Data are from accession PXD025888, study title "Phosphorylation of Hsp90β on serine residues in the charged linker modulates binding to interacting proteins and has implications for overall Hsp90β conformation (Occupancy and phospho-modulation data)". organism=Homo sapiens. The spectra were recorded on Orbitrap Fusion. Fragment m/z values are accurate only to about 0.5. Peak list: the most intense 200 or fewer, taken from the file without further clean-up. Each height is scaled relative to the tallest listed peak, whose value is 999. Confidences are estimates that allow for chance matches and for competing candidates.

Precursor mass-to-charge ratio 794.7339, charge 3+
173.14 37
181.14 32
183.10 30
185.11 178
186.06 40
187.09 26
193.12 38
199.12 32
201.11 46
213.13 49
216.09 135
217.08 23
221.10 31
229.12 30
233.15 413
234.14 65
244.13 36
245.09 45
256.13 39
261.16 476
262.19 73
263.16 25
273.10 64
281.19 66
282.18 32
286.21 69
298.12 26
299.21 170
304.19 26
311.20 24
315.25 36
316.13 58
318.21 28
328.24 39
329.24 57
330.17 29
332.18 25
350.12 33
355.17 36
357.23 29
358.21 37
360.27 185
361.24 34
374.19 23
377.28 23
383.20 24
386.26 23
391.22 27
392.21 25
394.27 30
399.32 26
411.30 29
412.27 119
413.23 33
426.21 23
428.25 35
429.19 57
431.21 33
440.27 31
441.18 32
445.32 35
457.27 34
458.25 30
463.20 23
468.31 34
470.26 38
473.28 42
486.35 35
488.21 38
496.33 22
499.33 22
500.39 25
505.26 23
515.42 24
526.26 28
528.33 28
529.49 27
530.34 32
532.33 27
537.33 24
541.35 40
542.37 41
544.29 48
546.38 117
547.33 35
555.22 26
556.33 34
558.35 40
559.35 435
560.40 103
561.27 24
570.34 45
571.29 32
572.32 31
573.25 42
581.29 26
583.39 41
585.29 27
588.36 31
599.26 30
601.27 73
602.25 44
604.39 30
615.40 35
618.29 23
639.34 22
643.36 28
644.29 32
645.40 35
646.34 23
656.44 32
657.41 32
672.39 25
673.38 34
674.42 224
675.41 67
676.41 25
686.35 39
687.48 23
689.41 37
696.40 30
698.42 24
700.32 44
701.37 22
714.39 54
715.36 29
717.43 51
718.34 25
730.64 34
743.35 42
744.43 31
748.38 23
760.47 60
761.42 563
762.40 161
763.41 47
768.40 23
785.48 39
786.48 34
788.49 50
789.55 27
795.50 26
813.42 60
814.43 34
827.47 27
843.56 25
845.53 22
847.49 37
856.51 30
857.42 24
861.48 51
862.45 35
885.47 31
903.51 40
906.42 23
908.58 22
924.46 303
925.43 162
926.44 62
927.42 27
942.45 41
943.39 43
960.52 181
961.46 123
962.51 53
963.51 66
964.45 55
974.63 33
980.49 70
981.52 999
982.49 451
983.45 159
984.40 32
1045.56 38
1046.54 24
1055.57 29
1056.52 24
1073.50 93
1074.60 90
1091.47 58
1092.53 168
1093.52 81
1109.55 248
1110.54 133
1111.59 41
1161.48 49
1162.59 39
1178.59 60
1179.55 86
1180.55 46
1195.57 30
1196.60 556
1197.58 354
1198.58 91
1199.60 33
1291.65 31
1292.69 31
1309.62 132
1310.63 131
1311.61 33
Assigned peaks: y1 = 185.11 | a2 = 233.15 | b2 = 261.16 | y2 = 299.21 | b3 = 360.27 | b3 isotope = 361.24 | y3 = 412.27 | y3 isotope = 413.23 | y4 = 559.35 | b5 = 588.36 | y5 = 674.42 | y5 isotope = 675.41 | b6 = 717.43 | b6 isotope = 718.34 | y6 = 761.42 | y6 isotope = 762.40 | b7 = 788.49 | b7 isotope = 789.55 | y7 = 924.46 | y7 isotope = 925.43 | b9 = 960.52 | b9 isotope = 961.46 | y8 = 981.52 | y8 isotope = 982.49 | b10 = 1073.50 | y9-NH3 = 1092.53 | y9-NH3 isotope = 1093.52 | y9 = 1109.55 | y9 isotope = 1110.54 | y10-NH3 = 1179.55 | y10-NH3 isotope = 1180.55 | y10 = 1196.60 | y10 isotope = 1197.58 | y11 = 1309.62 | y11 isotope = 1310.63
Ranking:
  FLVLDEADGLLSQGYSDFINR[Label:13C(6)15N(4)] (99%)
Modified residues: a heavy SILAC label on R21; Chemical formula: C101[13C]6H162N22[15N]4O35; Calculated mass: 2381.1779 Da; Error: +0.8 ppm